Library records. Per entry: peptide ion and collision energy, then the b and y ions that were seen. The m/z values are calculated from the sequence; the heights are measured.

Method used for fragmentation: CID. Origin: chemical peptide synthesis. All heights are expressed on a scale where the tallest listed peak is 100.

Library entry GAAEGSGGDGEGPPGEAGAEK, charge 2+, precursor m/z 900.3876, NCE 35
  (276.155, 2) y2
  (329.146, 4) b4
  (347.193, 3) y3
  (386.167, 2) b5
  (404.214, 20) y4
  (456.725, 1) y10++
  (473.199, 3) b6
  (475.251, 21) y5
  (530.221, 3) b7
  (587.242, 4) b8
  (604.294, 8) y6
  (607.270, 1) y13++
  (635.781, 2) y14++
  (661.315, 9) y7
  (664.292, 1) y15++
  (702.269, 25) b9
  (707.808, 6) y16++
  (736.318, 28) y17++
  (758.368, 22) y8
  (759.290, 12) b10
  (800.840, 49) y18++
  (836.358, 45) y19++
  (855.421, 100) y9
  (871.877, 12) y20++
  (888.333, 34) b11
  (912.442, 92) y10
  (945.354, 27) b12
  (1041.485, 10) y11
  (1042.407, 12) b13
  (1098.506, 54) y12
  (1139.460, 2) b14
  (1196.481, 4) b15
  (1213.533, 19) y13
  (1270.555, 18) y14
  (1325.524, 15) b16
  (1327.576, 31) y15
  (1396.561, 18) b17
  (1414.608, 11) y16
  (1453.583, 5) b18
  (1471.630, 13) y17
  (1524.620, 9) b19
  (1600.672, 2) y18
  (1653.662, 9) b20

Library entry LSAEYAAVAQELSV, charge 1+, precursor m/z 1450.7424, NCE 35
  (575.304, 20) y5
  (635.304, 4) b6
  (646.341, 5) y6
  (706.341, 12) b7
  (745.409, 14) y7
  (805.409, 34) b8
  (816.446, 8) y8
  (876.446, 24) b9
  (887.483, 6) y9
  (1004.505, 22) b10
  (1050.547, 2) y10
  (1133.547, 94) b11
  (1179.589, 2) y11
  (1246.631, 100) b12
  (1333.663, 60) b13

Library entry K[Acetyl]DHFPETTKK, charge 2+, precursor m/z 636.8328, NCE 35
  (275.208, 6) y2
  (286.140, 9) b2
  (376.255, 4) y3
  (423.199, 24) b3
  (425.737, 2) y7++
  (477.303, 25) y4
  (494.267, 84) y8++
  (499.733, 2) b8++
  (551.780, 6) y9++
  (563.780, 10) b9++
  (570.267, 56) b4
  (606.346, 13) y5
  (667.320, 3) b5
  (703.398, 100) y6
  (796.362, 29) b6
  (850.467, 38) y7
  (897.410, 14) b7
  (987.526, 24) y8
  (998.458, 34) b8
  (1102.553, 3) y9
  (1126.553, 42) b9

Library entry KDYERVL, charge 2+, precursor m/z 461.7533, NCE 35
  (231.170, 1) y2
  (244.129, 5) b2
  (340.192, 1) y5++
  (346.672, 5) b5++
  (387.271, 15) y3
  (396.206, 21) b6++
  (397.706, 3) y6++
  (407.193, 2) b3
  (516.314, 10) y4
  (536.235, 1) b4
  (679.377, 49) y5
  (692.336, 1) b5
  (791.405, 3) b6
  (794.404, 100) y6

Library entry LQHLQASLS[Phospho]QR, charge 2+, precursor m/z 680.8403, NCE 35
  (242.150, 10) b2
  (303.178, 16) y2
  (346.198, 3) b6++
  (371.168, 5) y6++
  (379.209, 33) b3
  (389.714, 2) b7++
  (435.197, 2) y7++
  (446.256, 6) b8++
  (470.176, 28) y3
  (492.293, 39) b4
  (529.755, 3) b9++
  (560.269, 100) y9++
  (583.260, 32) y4
  (593.784, 4) b10++
  (620.352, 45) b5
  (624.298, 13) y10++
  (670.292, 19) y5
  (691.389, 21) b6
  (741.329, 29) y6
  (778.421, 9) b7
  (869.388, 8) y7
  (891.505, 29) b8
  (982.472, 18) y8
  (1058.503, 1) b9
  (1119.531, 12) y9
  (1186.562, 7) b10

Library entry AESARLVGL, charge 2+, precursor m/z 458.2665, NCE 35
  (132.102, 8) y1
  (189.123, 34) y2
  (201.087, 14) b2
  (258.132, 2) b5++
  (288.192, 9) y3
  (314.674, 10) b6++
  (358.227, 7) y7++
  (359.156, 7) b4
  (364.208, 12) b7++
  (392.719, 77) b8++
  (401.276, 100) y4
  (422.748, 15) y8++
  (515.257, 4) b5
  (557.377, 7) y5
  (628.341, 12) b6
  (715.446, 43) y7
  (727.410, 68) b7
  (784.431, 34) b8

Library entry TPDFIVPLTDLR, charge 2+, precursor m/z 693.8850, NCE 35
  (288.203, 16) y2
  (314.135, 6) b3
  (403.230, 1) y3
  (461.203, 15) b4
  (504.278, 2) y4
  (574.287, 26) b5
  (617.362, 3) y5
  (643.361, 14) y11++
  (673.356, 42) b6
  (714.414, 100) y6
  (813.483, 64) y7
  (883.492, 1) b8
  (926.567, 33) y8
  (1073.635, 6) y9
  (1099.567, 18) b10
  (1188.662, 5) y10

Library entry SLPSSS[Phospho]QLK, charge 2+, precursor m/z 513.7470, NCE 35
  (201.123, 5) b2
  (365.163, 4) y6++
  (413.689, 100) y7++
  (826.371, 20) y7

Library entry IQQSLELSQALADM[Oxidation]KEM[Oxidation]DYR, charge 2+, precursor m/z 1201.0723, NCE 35
  (338.182, 18) y2
  (600.245, 9) y4
  (699.367, 9) b6
  (729.287, 18) y5
  (812.451, 9) b7
  (857.382, 18) y6
  (899.483, 9) b8
  (916.414, 18) y15++
  (972.956, 9) y16++
  (1004.418, 100) y7
  (1016.472, 27) y17++
  (1027.542, 18) b9
  (1080.501, 36) y18++
  (1098.579, 45) b10
  (1119.445, 36) y8
  (1190.482, 36) y9
  (1211.663, 9) b11
  (1282.700, 18) b12
  (1303.566, 27) y10
  (1374.603, 18) y11
  (1397.727, 36) b13
  (1502.661, 18) y12
  (1589.693, 36) y13
  (1702.777, 18) y14
  (1831.820, 18) y15

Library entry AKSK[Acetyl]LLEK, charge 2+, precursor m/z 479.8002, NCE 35
  (147.113, 5) y1
  (200.139, 14) b2
  (276.155, 6) y2
  (287.171, 2) b3
  (336.718, 1) y5++
  (389.239, 6) y3
  (406.747, 1) b7++
  (444.282, 13) y7++
  (457.277, 4) b4
  (502.324, 5) y4
  (570.361, 5) b5
  (672.429, 11) y5
  (683.445, 9) b6
  (759.461, 100) y6
  (812.488, 18) b7

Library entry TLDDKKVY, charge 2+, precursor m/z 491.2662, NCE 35
  (182.081, 24) y1
  (215.139, 30) b2
  (269.173, 1) y4++
  (281.150, 11) y2
  (326.687, 7) y5++
  (330.166, 10) b3
  (384.200, 41) y6++
  (400.729, 37) b7++
  (409.245, 9) y3
  (440.742, 27) y7++
  (445.193, 13) b4
  (537.340, 23) y4
  (573.288, 4) b5
  (652.366, 19) y5
  (701.383, 20) b6
  (767.393, 100) y6
  (800.451, 39) b7
  (880.477, 2) y7

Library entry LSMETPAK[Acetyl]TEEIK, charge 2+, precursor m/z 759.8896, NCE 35
  (260.197, 2) y2
  (389.239, 1) y3
  (395.221, 1) y6++
  (430.740, 3) y7++
  (461.206, 7) b4
  (479.266, 3) y8++
  (518.282, 4) y4
  (529.790, 4) y9++
  (562.254, 13) b5
  (594.311, 1) y10++
  (619.330, 12) y5
  (659.832, 21) y11++
  (703.348, 6) y12++
  (730.344, 2) b7
  (789.435, 5) y6
  (860.472, 3) y7
  (900.450, 6) b8
  (957.525, 100) y8
  (1001.497, 3) b9
  (1058.573, 37) y9
  (1130.540, 1) b10
  (1187.615, 11) y10
  (1259.582, 3) b11
  (1318.656, 2) y11
  (1372.667, 5) b12

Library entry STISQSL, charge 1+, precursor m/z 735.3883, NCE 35
  (302.171, 8) b3
  (347.193, 13) y3
  (389.203, 14) b4
  (434.225, 32) y4
  (517.262, 64) b5
  (547.309, 24) y5
  (604.294, 100) b6